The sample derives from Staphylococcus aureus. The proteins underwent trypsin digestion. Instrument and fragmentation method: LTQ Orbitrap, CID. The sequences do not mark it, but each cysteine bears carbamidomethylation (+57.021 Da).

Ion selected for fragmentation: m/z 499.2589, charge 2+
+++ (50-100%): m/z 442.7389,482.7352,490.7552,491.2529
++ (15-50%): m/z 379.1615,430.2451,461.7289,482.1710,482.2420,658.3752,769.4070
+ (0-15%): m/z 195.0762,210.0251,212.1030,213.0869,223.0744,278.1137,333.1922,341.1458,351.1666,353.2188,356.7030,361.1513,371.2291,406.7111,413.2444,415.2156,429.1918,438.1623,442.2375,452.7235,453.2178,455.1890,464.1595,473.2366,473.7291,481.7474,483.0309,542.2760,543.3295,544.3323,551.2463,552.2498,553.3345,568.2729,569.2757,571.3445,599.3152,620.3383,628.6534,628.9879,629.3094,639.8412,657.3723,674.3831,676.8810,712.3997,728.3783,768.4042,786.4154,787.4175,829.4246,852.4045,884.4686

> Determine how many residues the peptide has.
8 residues long.

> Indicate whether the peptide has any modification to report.
No, none to report.

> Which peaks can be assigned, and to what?
333.1922 (y2), 430.2451 (y3), 543.3295 (y4), 657.3723 (y5), 786.4154 (y6), 442.2375 (y7^2), 212.1030 (b2), 341.1458 (b3), 455.1890 (b4), 568.2729 (b5), 768.4042 (y6-18), 195.0762 (b2-17), 438.1623 (b4-17), 551.2463 (b5-17)

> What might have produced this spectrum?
{"NPENLPWK": 0.99}

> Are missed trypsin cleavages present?
It has none.